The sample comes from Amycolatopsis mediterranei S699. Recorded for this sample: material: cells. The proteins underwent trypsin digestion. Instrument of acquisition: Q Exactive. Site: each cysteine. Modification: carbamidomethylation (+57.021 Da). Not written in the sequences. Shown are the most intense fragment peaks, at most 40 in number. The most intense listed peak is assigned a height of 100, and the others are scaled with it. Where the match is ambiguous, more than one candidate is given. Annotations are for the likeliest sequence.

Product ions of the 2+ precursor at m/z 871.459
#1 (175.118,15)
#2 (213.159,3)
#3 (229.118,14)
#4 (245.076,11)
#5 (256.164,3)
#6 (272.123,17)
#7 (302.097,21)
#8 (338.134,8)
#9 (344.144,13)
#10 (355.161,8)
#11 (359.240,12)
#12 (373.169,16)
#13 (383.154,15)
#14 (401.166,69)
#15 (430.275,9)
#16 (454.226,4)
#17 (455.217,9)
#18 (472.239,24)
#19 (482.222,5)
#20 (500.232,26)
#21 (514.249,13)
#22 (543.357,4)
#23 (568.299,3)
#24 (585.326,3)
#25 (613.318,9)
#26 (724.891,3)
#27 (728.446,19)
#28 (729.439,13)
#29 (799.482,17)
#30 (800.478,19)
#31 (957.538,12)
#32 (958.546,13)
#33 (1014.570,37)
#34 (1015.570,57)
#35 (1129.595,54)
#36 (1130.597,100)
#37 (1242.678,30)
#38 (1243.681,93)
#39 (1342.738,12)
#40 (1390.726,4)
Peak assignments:
m/z 175.118: y1 +R
m/z 359.240: y3 +AL
m/z 430.275: y4 +A
m/z 543.357: y5 +L
m/z 728.446: y7 +GQ
m/z 799.482: y8 +A
m/z 957.538: y10 +SA
m/z 1014.570: y11 +G
m/z 1129.595: y12 +D
m/z 1242.678: y13 +I
m/z 272.123: b3 +VGD
m/z 401.166: b4 +E
m/z 500.232: b5 +V
m/z 613.318: b6 +I
m/z 383.154: b4-H2O
m/z 482.222: b5-H2O
m/z 373.169: a4
m/z 472.239: a5
m/z 585.326: a6
m/z 213.159: internal VI
m/z 229.118: internal EV
m/z 245.076: internal DE
m/z 256.164: internal LAA
m/z 302.097: internal GDE
m/z 344.144: internal DEV
m/z 958.546: y10 iso1
Peptide: VGDEVIDGSAAGQLAALR
Reliability: secure
Modified residues: none; Formula: C73H124N22O27; Monoisotopic mass: 1740.9006 Da; Measured neutral mass: 1740.903 Da